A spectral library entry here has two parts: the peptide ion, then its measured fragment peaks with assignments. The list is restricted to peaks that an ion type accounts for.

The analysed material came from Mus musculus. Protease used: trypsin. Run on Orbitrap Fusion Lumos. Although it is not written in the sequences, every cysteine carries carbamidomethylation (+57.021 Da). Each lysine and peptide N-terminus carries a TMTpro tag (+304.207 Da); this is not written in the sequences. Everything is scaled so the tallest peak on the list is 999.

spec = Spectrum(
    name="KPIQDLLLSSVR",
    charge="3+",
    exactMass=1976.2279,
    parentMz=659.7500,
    moz=np.array([175.118,305.214,448.250,454.228,474.329,561.334,674.418,737.515,787.502,902.530,1030.586,1190.736,1240.723,1303.820,1416.904]),
    rel_int=np.array([289,404,73,80,85,100,80,303,510,115,198,325,999,192,229]),
    ann=["y1","cleaved tag","y4","int. PIQD","b3^2","y5","y6","b1","y7","y8","y9","b5","y11","b6","b7"]
)
Match confidence: secure, 99%